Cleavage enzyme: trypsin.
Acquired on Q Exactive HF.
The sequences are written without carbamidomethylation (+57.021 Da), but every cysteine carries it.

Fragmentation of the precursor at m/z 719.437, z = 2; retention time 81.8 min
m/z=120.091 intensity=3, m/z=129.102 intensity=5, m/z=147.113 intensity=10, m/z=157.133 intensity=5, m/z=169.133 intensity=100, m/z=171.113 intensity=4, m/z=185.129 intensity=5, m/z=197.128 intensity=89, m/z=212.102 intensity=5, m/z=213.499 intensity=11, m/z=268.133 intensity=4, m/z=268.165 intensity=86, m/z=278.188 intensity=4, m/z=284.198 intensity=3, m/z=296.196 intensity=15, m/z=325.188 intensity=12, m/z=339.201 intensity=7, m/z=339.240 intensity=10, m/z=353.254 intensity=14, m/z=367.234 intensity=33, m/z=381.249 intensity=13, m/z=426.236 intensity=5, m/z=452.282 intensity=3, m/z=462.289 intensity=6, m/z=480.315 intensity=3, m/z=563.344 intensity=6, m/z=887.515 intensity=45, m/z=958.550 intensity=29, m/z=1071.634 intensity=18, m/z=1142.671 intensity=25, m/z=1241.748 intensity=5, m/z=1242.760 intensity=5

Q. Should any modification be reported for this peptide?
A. No, none.

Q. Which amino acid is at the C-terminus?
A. K = lysine.

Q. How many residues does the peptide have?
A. Its length is 14 residues.

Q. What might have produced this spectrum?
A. VPVAIAPNLTTTLK [0.99]

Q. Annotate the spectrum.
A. {"y1-H2O": 129.102, "y1": 147.113, "internal-AI-CO": 157.133, "a2": 169.133, "internal-VA": 171.113, "internal-AI": 185.129, "b2": 197.128, "internal-PN": 212.102, "internal-PVA": 268.165, "b3-H2O": 278.188, "internal-VAI": 284.198, "b3": 296.196, "internal-PNL": 325.188, "a4": 339.240, "b4": 367.234, "internal-PVAI": 381.249, "internal-PNLT": 426.236, "internal-PVAIA": 452.282, "y4": 462.289, "b5": 480.315, "y5": 563.344, "y8": 887.515, "y9": 958.550, "y10": 1071.634, "y11": 1142.671, "y12": 1241.748, "y12 isotope": 1242.760}

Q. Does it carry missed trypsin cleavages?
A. None were missed.

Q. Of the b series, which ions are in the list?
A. b2, b3, b4 and b5.